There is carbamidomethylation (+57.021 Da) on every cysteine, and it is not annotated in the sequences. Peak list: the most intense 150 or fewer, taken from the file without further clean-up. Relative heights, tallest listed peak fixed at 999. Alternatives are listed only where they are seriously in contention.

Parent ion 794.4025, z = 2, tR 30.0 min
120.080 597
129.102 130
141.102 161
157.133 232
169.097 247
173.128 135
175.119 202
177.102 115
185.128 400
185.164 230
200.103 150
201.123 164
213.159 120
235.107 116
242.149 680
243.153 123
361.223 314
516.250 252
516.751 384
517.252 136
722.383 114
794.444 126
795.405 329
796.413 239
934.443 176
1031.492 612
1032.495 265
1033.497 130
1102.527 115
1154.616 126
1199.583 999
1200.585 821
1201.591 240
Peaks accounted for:
120.080,imm F
141.102,int(PA-CO)
157.133,a2
169.097,int(PA)
175.119,y1
185.128,b2
235.107,int(YA)
242.149,b3
243.153,b3 isotope
516.250,y9(2+)
934.443,y8
1031.492,y9
1032.495,y9 isotope
1033.497,y9 2nd isotope
1102.527,y10
1199.583,y11
1200.585,y11 isotope
1201.591,y11 2nd isotope
Assignment: ALGFPAPGSYAFYAR
Est. probability: 99%
Modified residues: none | Intensity explained: 69% | Neutral mass: 1586.790 Da | Order not shown by the fragments: A1-L2, G8-A14

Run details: Metaproteomic analysis of biological traces recovered from historical garments to identify proteins from humans, microbes and other organisms. Thirteen textile samples were analysed. Sample conditions: material: biological traces on historical clothing; extract: SDS-PAGE single band, trypsin digest. Protein cleavage by trypsin. Source instrument: Orbitrap Astral.